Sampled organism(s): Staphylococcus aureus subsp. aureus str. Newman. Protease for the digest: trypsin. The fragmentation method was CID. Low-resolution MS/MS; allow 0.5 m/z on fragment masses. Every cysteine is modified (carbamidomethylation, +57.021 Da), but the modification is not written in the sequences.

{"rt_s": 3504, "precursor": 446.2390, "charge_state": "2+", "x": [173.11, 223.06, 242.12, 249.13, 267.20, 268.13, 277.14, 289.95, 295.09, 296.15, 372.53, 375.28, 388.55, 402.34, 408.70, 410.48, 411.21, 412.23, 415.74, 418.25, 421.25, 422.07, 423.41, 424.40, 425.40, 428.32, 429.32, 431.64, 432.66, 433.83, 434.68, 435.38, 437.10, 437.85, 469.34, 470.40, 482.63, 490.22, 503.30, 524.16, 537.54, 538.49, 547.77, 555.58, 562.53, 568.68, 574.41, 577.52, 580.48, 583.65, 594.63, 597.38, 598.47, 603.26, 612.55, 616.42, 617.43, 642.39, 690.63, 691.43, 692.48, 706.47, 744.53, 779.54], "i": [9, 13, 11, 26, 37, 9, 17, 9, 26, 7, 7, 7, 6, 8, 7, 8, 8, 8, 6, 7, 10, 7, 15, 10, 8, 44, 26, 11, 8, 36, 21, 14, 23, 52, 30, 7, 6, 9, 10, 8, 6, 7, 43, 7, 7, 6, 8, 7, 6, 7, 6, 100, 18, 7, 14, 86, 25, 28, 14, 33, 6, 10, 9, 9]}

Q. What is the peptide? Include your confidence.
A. FFQNLGR(+10.01) (0.95)

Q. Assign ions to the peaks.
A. 242.12 -> y2; 267.20 -> a2; 277.14 -> b2-H2O; 295.09 -> b2; 423.41 -> b3; 437.10 -> parent-H2O²⁺; 469.34 -> y4; 470.40 -> y4 iso1; 597.38 -> y5; 598.47 -> y5 iso1; 744.53 -> y6

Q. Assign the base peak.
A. The annotation at m/z 597.38 is y5, which stands for the last 5 residues (QNLGR), charge 1+.

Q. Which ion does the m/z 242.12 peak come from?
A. Ion y2 is the peak at m/z 242.12: the last 2 residues (GR), charge 1+.

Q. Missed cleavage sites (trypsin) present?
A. There are none.